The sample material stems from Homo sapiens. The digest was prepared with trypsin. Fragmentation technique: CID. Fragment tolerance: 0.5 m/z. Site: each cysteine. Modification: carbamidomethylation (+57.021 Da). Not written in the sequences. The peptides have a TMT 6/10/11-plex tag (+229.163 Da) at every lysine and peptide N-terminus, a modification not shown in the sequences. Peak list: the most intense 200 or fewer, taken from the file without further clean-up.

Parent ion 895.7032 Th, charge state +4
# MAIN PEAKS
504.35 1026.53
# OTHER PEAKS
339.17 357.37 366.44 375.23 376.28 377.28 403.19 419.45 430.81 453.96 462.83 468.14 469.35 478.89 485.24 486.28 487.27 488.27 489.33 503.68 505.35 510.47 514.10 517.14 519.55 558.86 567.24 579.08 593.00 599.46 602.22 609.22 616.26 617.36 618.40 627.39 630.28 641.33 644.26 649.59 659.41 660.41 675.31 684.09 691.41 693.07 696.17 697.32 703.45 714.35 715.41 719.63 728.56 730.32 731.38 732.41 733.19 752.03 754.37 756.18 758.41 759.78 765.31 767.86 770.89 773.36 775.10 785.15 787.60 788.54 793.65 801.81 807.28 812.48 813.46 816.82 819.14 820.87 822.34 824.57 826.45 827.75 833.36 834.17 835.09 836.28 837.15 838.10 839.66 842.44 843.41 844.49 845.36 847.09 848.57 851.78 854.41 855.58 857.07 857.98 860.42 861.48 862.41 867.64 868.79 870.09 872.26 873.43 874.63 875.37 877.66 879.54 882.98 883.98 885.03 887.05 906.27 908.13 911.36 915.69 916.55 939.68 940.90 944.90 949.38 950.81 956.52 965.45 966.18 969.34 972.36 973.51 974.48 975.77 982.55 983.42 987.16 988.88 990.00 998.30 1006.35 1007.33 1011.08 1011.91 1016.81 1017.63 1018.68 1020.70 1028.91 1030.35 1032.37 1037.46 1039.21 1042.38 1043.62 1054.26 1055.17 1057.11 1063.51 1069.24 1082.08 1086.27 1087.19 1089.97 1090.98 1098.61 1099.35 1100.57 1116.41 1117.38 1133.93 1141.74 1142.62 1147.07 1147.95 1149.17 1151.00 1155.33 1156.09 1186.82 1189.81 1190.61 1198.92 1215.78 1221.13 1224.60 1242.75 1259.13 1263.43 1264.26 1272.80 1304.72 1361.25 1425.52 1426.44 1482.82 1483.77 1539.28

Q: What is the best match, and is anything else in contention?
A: HNQVESIFLSAIDMYGHQFCIENLQK
Match confidence: strong

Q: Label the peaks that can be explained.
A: y_1 at 376.28; y_1 13C at 377.28; y_2 at 504.35; y_2 13C at 505.35; b_8++ at 593.00; y_3 at 617.36; y_3 13C at 618.40; b_9++ at 649.59; y_4-NH3 at 714.35; y_4-NH3 13C at 715.41; y_4 at 731.38; y_4 13C at 732.41; b_12++ at 785.15; y_5-NH3 at 843.41; y_5-NH3 13C at 844.49; y_5 at 860.42; y_5 13C at 861.48; b_14++ at 908.13; b_24+++ at 1026.53; y_15++ at 1063.51

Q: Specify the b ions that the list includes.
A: b8, b9, b12, b14 and b24.

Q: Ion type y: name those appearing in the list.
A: y1, y2, y3, y4, y5 and y15.

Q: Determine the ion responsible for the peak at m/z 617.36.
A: The peak at m/z 617.36 belongs to y_3, i.e. the last 3 residues (LQK), charge 1+.

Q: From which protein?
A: Acetyl-CoA carboxylase 1 (ACACA, Q13085), residues 1097 to 1122.